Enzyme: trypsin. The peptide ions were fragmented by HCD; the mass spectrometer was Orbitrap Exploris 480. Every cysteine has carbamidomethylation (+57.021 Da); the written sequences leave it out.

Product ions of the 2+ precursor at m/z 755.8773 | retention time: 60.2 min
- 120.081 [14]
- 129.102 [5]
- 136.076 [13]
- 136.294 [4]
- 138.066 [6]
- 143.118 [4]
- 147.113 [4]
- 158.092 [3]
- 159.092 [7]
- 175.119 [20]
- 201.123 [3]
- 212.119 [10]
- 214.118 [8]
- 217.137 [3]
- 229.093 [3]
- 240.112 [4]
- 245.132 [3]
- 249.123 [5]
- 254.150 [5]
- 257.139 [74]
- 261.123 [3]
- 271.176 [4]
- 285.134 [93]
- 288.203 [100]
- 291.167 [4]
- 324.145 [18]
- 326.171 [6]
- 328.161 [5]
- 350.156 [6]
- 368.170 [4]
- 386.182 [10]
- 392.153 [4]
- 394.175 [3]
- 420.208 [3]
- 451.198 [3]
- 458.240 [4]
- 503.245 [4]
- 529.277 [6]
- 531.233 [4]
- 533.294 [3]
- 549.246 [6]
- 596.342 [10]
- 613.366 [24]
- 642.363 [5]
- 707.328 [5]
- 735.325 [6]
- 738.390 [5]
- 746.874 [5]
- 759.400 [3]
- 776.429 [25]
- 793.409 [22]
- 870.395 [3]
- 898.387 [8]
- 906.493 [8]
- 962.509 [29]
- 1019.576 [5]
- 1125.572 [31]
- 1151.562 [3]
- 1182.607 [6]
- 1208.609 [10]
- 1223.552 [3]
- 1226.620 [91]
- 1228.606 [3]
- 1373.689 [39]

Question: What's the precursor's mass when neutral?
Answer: By the relation M = (m/z − 1.00728) × 2, M is 1509.740 Da.

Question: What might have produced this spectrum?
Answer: HFTYWYPLDLR - high

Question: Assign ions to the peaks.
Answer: 120.081 -> immonium F, 136.076 -> immonium Y, 158.092 -> y1-17, 159.092 -> immonium W, 175.119 -> y1, 249.123 -> FT internal, 257.139 -> a2, 261.123 -> YP internal, 271.176 -> y2-17, 285.134 -> b2, 288.203 -> y2, 326.171 -> PLD internal, 386.182 -> b3, 451.198 -> TYW internal, 531.233 -> b4-18, 549.246 -> b4, 596.342 -> y5-17, 613.366 -> y5, 707.328 -> a5, 735.325 -> b5, 746.874 -> precursor-18^2, 759.400 -> y6-17, 776.429 -> y6, 870.395 -> a6, 898.387 -> b6, 962.509 -> y7, 1125.572 -> y8, 1208.609 -> y9-18, 1223.552 -> b9, 1226.620 -> y9, 1373.689 -> y10
Apparently also in the isolation window: VNNYLLPYLESGK [z=2] - 147.113 -> y1, 214.118 -> b2, 291.167 -> y3, 328.161 -> b3, 420.208 -> y4, 533.294 -> y5, 793.409 -> y7, 906.493 -> y8, 1019.576 -> y9